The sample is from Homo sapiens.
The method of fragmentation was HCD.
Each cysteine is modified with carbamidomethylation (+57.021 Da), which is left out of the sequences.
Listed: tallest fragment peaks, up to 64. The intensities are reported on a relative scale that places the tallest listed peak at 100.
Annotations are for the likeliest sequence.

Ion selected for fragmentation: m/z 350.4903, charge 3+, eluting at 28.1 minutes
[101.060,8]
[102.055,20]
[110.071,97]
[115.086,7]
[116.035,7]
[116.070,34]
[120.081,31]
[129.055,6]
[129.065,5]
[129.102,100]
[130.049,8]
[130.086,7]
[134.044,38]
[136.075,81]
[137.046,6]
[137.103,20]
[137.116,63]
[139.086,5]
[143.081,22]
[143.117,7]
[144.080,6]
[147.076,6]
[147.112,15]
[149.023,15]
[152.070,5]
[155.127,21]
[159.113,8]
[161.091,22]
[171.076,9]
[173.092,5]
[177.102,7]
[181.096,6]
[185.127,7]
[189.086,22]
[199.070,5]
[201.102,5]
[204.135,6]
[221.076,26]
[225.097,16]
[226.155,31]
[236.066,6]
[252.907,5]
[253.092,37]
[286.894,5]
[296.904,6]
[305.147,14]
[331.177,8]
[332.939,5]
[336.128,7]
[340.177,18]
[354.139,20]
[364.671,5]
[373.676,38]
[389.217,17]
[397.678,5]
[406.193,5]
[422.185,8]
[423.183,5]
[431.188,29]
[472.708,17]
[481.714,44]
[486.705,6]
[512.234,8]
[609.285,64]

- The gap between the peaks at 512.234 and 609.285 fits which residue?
  The spacing comes out at 97.051. That corresponds to proline (P), residue mass 97.053.

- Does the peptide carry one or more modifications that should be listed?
  No, none to report.

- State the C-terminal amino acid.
  Aspartate [D].

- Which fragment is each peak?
  134.044 (y1), 221.076 (y2), 512.234 (y4), 609.285 (y5), 305.147 (y5++), 373.676 (y6++), 431.188 (y7++), 481.714 (y8++), 189.086 (b2), 116.035 (y1-H2O), 364.671 (y6-H2O++), 422.185 (y7-H2O++), 472.708 (y8-H2O++), 171.076 (b2-H2O), 406.193 (b7-H2O++), 161.091 (a2), 225.097 (internal DH-CO), 226.155 (internal PK), 253.092 (internal DH), 336.128 (internal TDH-H2O), 354.139 (internal TDH), 389.217 (internal PKY), 110.071 (Imm-H), 136.075 (Imm-Y)

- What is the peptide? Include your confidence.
  1) STDHPKYSD (very strong)

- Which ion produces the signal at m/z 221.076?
  Peak at m/z 221.076, assigned y2: the last 2 residues (SD), charge 1+.

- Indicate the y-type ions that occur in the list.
  y1, y2, y4, y5, y6, y7 and y8.

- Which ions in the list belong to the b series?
  b2.